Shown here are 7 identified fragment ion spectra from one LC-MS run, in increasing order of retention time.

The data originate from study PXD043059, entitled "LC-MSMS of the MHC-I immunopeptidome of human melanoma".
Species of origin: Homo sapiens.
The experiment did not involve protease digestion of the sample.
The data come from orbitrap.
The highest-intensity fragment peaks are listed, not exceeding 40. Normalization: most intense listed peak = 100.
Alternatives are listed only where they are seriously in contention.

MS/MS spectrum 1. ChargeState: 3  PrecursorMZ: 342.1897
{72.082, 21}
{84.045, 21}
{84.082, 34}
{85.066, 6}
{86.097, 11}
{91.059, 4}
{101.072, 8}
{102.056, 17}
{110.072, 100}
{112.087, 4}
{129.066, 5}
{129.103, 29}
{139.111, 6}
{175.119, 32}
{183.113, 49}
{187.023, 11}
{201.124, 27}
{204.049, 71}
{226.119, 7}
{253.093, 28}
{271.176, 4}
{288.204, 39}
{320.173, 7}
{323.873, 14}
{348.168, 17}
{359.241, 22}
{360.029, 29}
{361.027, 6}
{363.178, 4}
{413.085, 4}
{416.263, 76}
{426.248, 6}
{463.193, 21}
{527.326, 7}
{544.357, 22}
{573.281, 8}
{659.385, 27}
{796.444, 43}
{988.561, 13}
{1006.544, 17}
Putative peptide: EVHDKGALR
Reliability: secure, 99%
PTMs: none
Intensity explained: 67%
Backbone bonds with an ion: 7 of 8
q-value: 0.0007
Species: Homo sapiens
Fragment assignments:
{72.082, 21} "immonium V"
{84.045, 21} "immonium E-H2O"
{84.082, 34} "immonium K-NH3"
{85.066, 6} "n/a"
{86.097, 11} "immonium L/I"
{91.059, 4} "n/a"
{101.072, 8} "internal GA-CO"
{102.056, 17} "a1"
{110.072, 100} "immonium H"
{112.087, 4} "immonium R-NH3"
{129.066, 5} "internal GA"
{129.103, 29} "n/a"
{139.111, 6} "n/a"
{175.119, 32} "y1"
{183.113, 49} "n/a"
{187.023, 11} "n/a"
{201.124, 27} "a2"
{204.049, 71} "n/a"
{226.119, 7} "n/a"
{253.093, 28} "internal HD"
{271.176, 4} "y2-NH3"
{288.204, 39} "y2"
{320.173, 7} "n/a"
{323.873, 14} "n/a"
{348.168, 17} "b3-H2O"
{359.241, 22} "y3"
{360.029, 29} "n/a"
{361.027, 6} "n/a"
{363.178, 4} "n/a"
{413.085, 4} "n/a"
{416.263, 76} "y4"
{426.248, 6} "n/a"
{463.193, 21} "b4-H2O"
{527.326, 7} "y5-NH3"
{544.357, 22} "y5"
{573.281, 8} "n/a"
{659.385, 27} "y6"
{796.444, 43} "y7"
{988.561, 13} "n/a"
{1006.544, 17} "n/a"

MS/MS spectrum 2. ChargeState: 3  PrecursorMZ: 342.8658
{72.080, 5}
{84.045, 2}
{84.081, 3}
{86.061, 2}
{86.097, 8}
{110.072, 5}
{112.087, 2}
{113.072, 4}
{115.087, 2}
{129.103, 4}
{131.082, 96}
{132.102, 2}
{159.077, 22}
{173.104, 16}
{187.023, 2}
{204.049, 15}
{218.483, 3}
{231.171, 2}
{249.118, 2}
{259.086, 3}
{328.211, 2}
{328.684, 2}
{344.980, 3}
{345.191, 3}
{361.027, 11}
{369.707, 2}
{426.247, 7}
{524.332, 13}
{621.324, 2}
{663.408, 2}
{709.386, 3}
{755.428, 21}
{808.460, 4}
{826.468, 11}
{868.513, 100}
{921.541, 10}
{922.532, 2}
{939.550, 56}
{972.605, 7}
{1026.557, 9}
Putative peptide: SASTRHRVL
Reliability: secure, 99%
PTMs: none
Intensity explained: 71%
Backbone bonds with an ion: 5 of 8
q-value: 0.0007
Species: Homo sapiens
Fragment assignments:
{72.080, 5} "immonium V"
{84.045, 2} "n/a"
{84.081, 3} "n/a"
{86.061, 2} "n/a"
{86.097, 8} "immonium L/I"
{110.072, 5} "immonium H"
{112.087, 2} "immonium R-NH3"
{113.072, 4} "n/a"
{115.087, 2} "n/a"
{129.103, 4} "n/a"
{131.082, 96} "a2"
{132.102, 2} "y1"
{159.077, 22} "b2"
{173.104, 16} "n/a"
{187.023, 2} "n/a"
{204.049, 15} "n/a"
{218.483, 3} "n/a"
{231.171, 2} "y2"
{249.118, 2} "n/a"
{259.086, 3} "n/a"
{328.211, 2} "n/a"
{328.684, 2} "n/a"
{344.980, 3} "n/a"
{345.191, 3} "internal STR"
{361.027, 11} "n/a"
{369.707, 2} "n/a"
{426.247, 7} "y7-NH3 2+"
{524.332, 13} "y4"
{621.324, 2} "n/a"
{663.408, 2} "y5-NH3"
{709.386, 3} "n/a"
{755.428, 21} "n/a"
{808.460, 4} "n/a"
{826.468, 11} "n/a"
{868.513, 100} "y7"
{921.541, 10} "y8-H2O"
{922.532, 2} "n/a"
{939.550, 56} "y8"
{972.605, 7} "n/a"
{1026.557, 9} "n/a"

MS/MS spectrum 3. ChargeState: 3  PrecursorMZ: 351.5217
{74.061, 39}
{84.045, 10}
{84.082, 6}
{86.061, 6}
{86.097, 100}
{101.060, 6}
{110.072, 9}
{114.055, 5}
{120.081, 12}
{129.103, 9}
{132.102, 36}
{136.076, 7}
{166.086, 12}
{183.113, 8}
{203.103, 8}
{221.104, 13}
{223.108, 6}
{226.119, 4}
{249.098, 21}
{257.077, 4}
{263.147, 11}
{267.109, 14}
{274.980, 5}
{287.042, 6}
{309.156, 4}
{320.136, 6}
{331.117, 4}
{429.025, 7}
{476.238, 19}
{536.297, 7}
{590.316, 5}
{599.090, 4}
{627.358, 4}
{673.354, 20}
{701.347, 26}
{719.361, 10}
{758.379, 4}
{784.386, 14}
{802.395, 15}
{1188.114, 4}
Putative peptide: EHARPQTTL
Reliability: probable, 90%
PTMs: none
Intensity explained: 62%
Backbone bonds with an ion: 3 of 8
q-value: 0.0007
Species: Homo sapiens
Fragment assignments:
{74.061, 39} "immonium T"
{84.045, 10} "immonium E-H2O"
{84.082, 6} "n/a"
{86.061, 6} "n/a"
{86.097, 100} "immonium L/I"
{101.060, 6} "n/a"
{110.072, 9} "immonium H"
{114.055, 5} "n/a"
{120.081, 12} "n/a"
{129.103, 9} "n/a"
{132.102, 36} "y1"
{136.076, 7} "n/a"
{166.086, 12} "n/a"
{183.113, 8} "n/a"
{203.103, 8} "internal TT"
{221.104, 13} "n/a"
{223.108, 6} "n/a"
{226.119, 4} "internal PQ"
{249.098, 21} "b2-H2O"
{257.077, 4} "n/a"
{263.147, 11} "n/a"
{267.109, 14} "b2"
{274.980, 5} "n/a"
{287.042, 6} "n/a"
{309.156, 4} "n/a"
{320.136, 6} "b3-H2O"
{331.117, 4} "n/a"
{429.025, 7} "n/a"
{476.238, 19} "b4-H2O"
{536.297, 7} "n/a"
{590.316, 5} "n/a"
{599.090, 4} "n/a"
{627.358, 4} "n/a"
{673.354, 20} "n/a"
{701.347, 26} "b6-H2O"
{719.361, 10} "b6"
{758.379, 4} "n/a"
{784.386, 14} "n/a"
{802.395, 15} "b7-H2O"
{1188.114, 4} "n/a"

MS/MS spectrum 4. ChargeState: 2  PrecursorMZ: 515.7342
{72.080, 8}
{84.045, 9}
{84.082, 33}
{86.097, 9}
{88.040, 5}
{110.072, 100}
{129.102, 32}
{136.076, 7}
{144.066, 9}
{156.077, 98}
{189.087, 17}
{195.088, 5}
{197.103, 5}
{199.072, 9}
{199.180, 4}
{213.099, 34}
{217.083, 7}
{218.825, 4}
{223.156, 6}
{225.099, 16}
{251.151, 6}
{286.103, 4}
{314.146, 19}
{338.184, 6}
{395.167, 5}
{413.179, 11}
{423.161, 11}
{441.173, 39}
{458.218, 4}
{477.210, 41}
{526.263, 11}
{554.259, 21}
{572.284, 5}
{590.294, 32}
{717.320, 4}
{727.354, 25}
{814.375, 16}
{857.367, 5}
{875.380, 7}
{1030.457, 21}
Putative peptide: DTSHIYTGH
Reliability: secure, 99%
PTMs: none
Intensity explained: 81%
Backbone bonds with an ion: 8 of 8
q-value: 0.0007
Species: Homo sapiens
Fragment assignments:
{72.080, 8} "n/a"
{84.045, 9} "n/a"
{84.082, 33} "n/a"
{86.097, 9} "immonium L/I"
{88.040, 5} "a1"
{110.072, 100} "immonium H"
{129.102, 32} "n/a"
{136.076, 7} "immonium Y"
{144.066, 9} "n/a"
{156.077, 98} "y1"
{189.087, 17} "a2"
{195.088, 5} "y2-H2O"
{197.103, 5} "internal SH-CO"
{199.072, 9} "b2-H2O"
{199.180, 4} "n/a"
{213.099, 34} "y2"
{217.083, 7} "b2"
{218.825, 4} "n/a"
{223.156, 6} "internal HI-CO"
{225.099, 16} "internal SH"
{251.151, 6} "internal HI"
{286.103, 4} "b3-H2O"
{314.146, 19} "y3"
{338.184, 6} "internal SHI"
{395.167, 5} "n/a"
{413.179, 11} "a4"
{423.161, 11} "b4-H2O"
{441.173, 39} "b4"
{458.218, 4} "y8 2+"
{477.210, 41} "y4"
{526.263, 11} "a5"
{554.259, 21} "b5"
{572.284, 5} "y5-H2O"
{590.294, 32} "y5"
{717.320, 4} "b6"
{727.354, 25} "y6"
{814.375, 16} "n/a"
{857.367, 5} "n/a"
{875.380, 7} "n/a"
{1030.457, 21} "p"

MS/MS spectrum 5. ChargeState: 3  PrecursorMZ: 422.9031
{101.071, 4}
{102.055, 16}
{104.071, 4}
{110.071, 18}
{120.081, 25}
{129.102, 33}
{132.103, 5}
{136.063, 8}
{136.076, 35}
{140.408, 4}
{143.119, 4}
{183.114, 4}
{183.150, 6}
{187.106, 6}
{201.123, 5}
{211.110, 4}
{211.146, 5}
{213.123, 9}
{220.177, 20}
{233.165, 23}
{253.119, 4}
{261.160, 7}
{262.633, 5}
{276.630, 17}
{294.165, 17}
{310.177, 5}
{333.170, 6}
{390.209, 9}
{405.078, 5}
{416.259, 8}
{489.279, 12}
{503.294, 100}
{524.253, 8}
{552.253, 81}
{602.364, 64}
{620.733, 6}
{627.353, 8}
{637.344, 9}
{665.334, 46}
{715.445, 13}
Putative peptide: RHEEIVSQRL
Reliability: secure, 99%
PTMs: none
Intensity explained: 63%
Backbone bonds with an ion: 6 of 9
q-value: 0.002
Species: Homo sapiens
Fragment assignments:
{101.071, 4} "immonium Q"
{102.055, 16} "immonium E"
{104.071, 4} "n/a"
{110.071, 18} "immonium H"
{120.081, 25} "n/a"
{129.102, 33} "n/a"
{132.103, 5} "y1"
{136.063, 8} "n/a"
{136.076, 35} "n/a"
{140.408, 4} "n/a"
{143.119, 4} "n/a"
{183.114, 4} "n/a"
{183.150, 6} "n/a"
{187.106, 6} "internal VS"
{201.123, 5} "n/a"
{211.110, 4} "n/a"
{211.146, 5} "n/a"
{213.123, 9} "n/a"
{220.177, 20} "n/a"
{233.165, 23} "n/a"
{253.119, 4} "n/a"
{261.160, 7} "n/a"
{262.633, 5} "n/a"
{276.630, 17} "b4 2+"
{294.165, 17} "b2"
{310.177, 5} "n/a"
{333.170, 6} "b5 2+"
{390.209, 9} "n/a"
{405.078, 5} "n/a"
{416.259, 8} "y3"
{489.279, 12} "n/a"
{503.294, 100} "y4"
{524.253, 8} "a4"
{552.253, 81} "b4"
{602.364, 64} "y5"
{620.733, 6} "n/a"
{627.353, 8} "n/a"
{637.344, 9} "a5"
{665.334, 46} "b5"
{715.445, 13} "y6"

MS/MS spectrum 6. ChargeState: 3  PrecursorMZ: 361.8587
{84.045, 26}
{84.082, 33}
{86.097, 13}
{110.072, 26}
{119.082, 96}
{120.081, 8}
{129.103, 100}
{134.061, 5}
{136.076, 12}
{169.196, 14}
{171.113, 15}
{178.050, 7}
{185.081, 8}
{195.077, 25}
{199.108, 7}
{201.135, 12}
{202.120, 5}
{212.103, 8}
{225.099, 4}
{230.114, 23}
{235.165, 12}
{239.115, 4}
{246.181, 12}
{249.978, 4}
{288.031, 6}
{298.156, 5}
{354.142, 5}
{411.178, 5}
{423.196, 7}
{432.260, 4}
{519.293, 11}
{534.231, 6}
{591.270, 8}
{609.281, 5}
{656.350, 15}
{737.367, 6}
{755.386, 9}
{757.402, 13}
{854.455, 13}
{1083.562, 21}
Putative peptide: TQPTHSWKV
Reliability: secure, 99%
PTMs: none
Intensity explained: 37%
Backbone bonds with an ion: 6 of 8
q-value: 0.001
Species: Homo sapiens
Fragment assignments:
{84.045, 26} "immonium Q-NH3"
{84.082, 33} "immonium K-NH3"
{86.097, 13} "n/a"
{110.072, 26} "immonium H"
{119.082, 96} "n/a"
{120.081, 8} "n/a"
{129.103, 100} "n/a"
{134.061, 5} "n/a"
{136.076, 12} "n/a"
{169.196, 14} "n/a"
{171.113, 15} "n/a"
{178.050, 7} "n/a"
{185.081, 8} "n/a"
{195.077, 25} "n/a"
{199.108, 7} "n/a"
{201.135, 12} "n/a"
{202.120, 5} "a2"
{212.103, 8} "b2-H2O"
{225.099, 4} "n/a"
{230.114, 23} "b2"
{235.165, 12} "n/a"
{239.115, 4} "n/a"
{246.181, 12} "y2"
{249.978, 4} "n/a"
{288.031, 6} "n/a"
{298.156, 5} "n/a"
{354.142, 5} "n/a"
{411.178, 5} "b7-NH3 2+"
{423.196, 7} "internal PTHS"
{432.260, 4} "y3"
{519.293, 11} "y4"
{534.231, 6} "n/a"
{591.270, 8} "n/a"
{609.281, 5} "internal PTHSW"
{656.350, 15} "y5"
{737.367, 6} "n/a"
{755.386, 9} "n/a"
{757.402, 13} "y6"
{854.455, 13} "y7"
{1083.562, 21} "p"

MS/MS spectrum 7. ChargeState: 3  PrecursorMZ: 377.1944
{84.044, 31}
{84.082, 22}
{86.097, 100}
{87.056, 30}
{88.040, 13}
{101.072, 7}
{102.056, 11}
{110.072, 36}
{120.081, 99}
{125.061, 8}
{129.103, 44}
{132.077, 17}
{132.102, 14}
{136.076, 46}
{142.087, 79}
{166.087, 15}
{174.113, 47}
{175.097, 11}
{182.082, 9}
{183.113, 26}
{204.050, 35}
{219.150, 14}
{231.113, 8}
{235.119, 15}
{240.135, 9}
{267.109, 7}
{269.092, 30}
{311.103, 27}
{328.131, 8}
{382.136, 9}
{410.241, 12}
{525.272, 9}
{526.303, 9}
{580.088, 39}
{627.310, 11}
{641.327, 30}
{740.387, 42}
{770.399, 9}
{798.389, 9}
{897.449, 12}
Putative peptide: NQFVDHEKI
Reliability: secure, 98%
PTMs: none
Intensity explained: 45%
Backbone bonds with an ion: 4 of 8
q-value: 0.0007
Species: Homo sapiens
Fragment assignments:
{84.044, 31} "immonium E-H2O"
{84.082, 22} "immonium K-NH3"
{86.097, 100} "immonium L/I"
{87.056, 30} "a1"
{88.040, 13} "immonium D"
{101.072, 7} "immonium Q"
{102.056, 11} "immonium E"
{110.072, 36} "immonium H"
{120.081, 99} "immonium F"
{125.061, 8} "n/a"
{129.103, 44} "n/a"
{132.077, 17} "n/a"
{132.102, 14} "y1"
{136.076, 46} "n/a"
{142.087, 79} "n/a"
{166.087, 15} "n/a"
{174.113, 47} "n/a"
{175.097, 11} "n/a"
{182.082, 9} "n/a"
{183.113, 26} "n/a"
{204.050, 35} "n/a"
{219.150, 14} "n/a"
{231.113, 8} "n/a"
{235.119, 15} "n/a"
{240.135, 9} "n/a"
{267.109, 7} "n/a"
{269.092, 30} "n/a"
{311.103, 27} "n/a"
{328.131, 8} "n/a"
{382.136, 9} "internal DHE"
{410.241, 12} "n/a"
{525.272, 9} "n/a"
{526.303, 9} "y4"
{580.088, 39} "n/a"
{627.310, 11} "n/a"
{641.327, 30} "y5"
{740.387, 42} "y6"
{770.399, 9} "n/a"
{798.389, 9} "n/a"
{897.449, 12} "n/a"